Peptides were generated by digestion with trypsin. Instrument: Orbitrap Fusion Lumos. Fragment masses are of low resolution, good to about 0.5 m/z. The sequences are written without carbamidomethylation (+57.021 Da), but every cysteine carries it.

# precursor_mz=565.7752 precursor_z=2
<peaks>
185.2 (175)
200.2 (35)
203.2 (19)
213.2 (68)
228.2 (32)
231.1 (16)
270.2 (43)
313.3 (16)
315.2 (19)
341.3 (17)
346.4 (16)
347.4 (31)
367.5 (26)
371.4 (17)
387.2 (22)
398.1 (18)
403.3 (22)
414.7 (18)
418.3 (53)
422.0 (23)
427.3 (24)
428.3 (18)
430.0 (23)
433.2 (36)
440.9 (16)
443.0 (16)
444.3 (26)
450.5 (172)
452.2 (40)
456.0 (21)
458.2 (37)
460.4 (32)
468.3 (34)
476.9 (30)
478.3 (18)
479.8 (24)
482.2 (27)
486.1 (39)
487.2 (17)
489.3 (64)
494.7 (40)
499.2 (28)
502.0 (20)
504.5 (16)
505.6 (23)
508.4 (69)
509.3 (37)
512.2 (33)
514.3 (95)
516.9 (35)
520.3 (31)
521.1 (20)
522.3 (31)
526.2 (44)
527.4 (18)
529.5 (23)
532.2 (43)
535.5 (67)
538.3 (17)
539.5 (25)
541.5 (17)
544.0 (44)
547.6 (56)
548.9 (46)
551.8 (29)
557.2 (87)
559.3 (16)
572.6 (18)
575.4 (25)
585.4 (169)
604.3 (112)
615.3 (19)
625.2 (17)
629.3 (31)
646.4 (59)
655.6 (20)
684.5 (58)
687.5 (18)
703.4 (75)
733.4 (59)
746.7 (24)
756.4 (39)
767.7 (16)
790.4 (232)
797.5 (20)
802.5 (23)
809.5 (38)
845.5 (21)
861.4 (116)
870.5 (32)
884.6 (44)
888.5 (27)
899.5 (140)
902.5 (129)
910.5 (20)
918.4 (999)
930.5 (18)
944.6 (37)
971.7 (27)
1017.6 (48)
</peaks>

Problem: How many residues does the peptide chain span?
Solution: The peptide is 12 residues long.

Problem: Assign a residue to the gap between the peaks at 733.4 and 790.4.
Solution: Subtraction gives 57.0, which matches the residue mass of glycine (G) (57.0).

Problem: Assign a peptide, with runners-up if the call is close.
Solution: LVGAGEDAAGDR
Estimated confidence: 99%
Alternatives: none

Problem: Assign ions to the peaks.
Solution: a2+ (185.2), b2+ (213.2), b3+ (270.2), y4+ (418.3), y5+ (489.3), parent-H2O++ (557.2), y6+ (604.3), y7+ (733.4), a9+ (756.4), y8+ (790.4), y9+ (861.4), y10+ (918.4), y11+ (1017.6)